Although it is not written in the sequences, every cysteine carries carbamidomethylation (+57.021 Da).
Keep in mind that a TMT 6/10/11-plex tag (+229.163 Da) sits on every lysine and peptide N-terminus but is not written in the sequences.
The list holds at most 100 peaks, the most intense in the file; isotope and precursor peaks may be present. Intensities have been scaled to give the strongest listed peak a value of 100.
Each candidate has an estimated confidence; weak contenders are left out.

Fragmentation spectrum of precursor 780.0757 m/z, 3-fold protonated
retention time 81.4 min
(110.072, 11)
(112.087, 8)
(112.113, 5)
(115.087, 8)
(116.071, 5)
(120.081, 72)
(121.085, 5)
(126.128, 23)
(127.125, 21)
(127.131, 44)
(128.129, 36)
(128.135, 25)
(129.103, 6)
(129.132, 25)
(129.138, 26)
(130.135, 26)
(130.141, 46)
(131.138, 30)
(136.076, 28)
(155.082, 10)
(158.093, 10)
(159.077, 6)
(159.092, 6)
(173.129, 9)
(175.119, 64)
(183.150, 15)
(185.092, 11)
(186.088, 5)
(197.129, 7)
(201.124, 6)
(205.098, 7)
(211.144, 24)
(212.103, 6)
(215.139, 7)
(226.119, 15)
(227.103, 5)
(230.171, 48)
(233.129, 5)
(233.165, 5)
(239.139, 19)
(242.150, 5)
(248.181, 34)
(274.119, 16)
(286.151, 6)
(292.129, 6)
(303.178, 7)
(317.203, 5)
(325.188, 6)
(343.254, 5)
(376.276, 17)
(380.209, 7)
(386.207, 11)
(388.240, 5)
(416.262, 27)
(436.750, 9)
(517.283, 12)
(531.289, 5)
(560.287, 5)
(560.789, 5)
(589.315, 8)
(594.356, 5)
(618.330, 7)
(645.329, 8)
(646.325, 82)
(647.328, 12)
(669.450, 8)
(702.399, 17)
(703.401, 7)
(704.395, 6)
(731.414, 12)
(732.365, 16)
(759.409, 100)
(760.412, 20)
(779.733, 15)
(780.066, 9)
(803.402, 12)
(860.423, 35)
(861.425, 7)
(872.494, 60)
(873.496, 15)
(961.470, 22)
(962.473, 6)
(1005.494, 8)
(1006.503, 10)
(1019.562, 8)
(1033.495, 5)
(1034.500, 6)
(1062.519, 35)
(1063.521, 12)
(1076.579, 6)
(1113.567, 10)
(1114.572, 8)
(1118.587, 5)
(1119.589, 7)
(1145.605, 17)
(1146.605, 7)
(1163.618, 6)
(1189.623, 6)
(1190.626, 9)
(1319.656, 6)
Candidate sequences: {"SAEEIIFGSITTGASNDLQR": "very high"}
PTMs: only the fixed ones
Molecular formula: C97[13C]4H165N26[15N]O36
Calculated monoisotopic mass: 2337.2015 Da
Precursor error: +1.6 ppm
Explained intensity: 72%
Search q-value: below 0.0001
Observed mass: 2337.205 Da
Order not fixed by the main ion series: none
Fragment annotation: 759.409 -> b5, 646.325 -> b4, 120.081 -> immonium F, 175.119 -> y1, 872.494 -> b6, 230.171 -> whole tag, 130.141 -> reporter ion, 127.131 -> reporter ion, 128.129 -> reporter ion, 860.423 -> y8, 1062.519 -> y10, 131.138 -> reporter ion, 416.262 -> y3, 129.138 -> reporter ion, 130.135 -> reporter ion, 128.135 -> reporter ion, 129.132 -> reporter ion, 126.128 -> reporter ion, 961.470 -> y9, 127.125 -> reporter ion, 760.412 -> b5 M+1, 1145.605 -> b9-H2O, 732.365 -> y6, 274.119 -> int FGS-H2O, 873.496 -> b6 M+1, 731.414 -> a5, 1063.521 -> y10 M+1, 647.328 -> b4 M+1, 803.402 -> y7, 517.283 -> b3, 158.093 -> y1-NH3, 173.129 -> int SI-CO, 112.087 -> immonium R-NH3, 1019.562 -> b7, 645.329 -> y5, 618.330 -> a4, 861.425 -> y8 M+1, 1146.605 -> b9-H2O M+1, 205.098 -> int FG, 303.178 -> y2, 197.129 -> int IT-H2O, 215.139 -> int IT, 159.077 -> int TG, 962.473 -> y9 M+1, 201.124 -> int SI, 1163.618 -> b9, 286.151 -> y2-NH3, 1319.656 -> y13, 292.129 -> int FGS, 1076.579 -> b8, 121.085 -> immonium F M+1, 388.240 -> b2, 242.150 -> int LQ, 531.289 -> y4, 317.203 -> b1

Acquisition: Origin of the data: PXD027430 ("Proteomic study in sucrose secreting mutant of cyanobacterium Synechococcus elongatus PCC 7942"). The sample was sourced from Synechococcus elongatus PCC 7942 = FACHB-805. Digestion enzyme: trypsin. Acquisition was done on Q Exactive HF.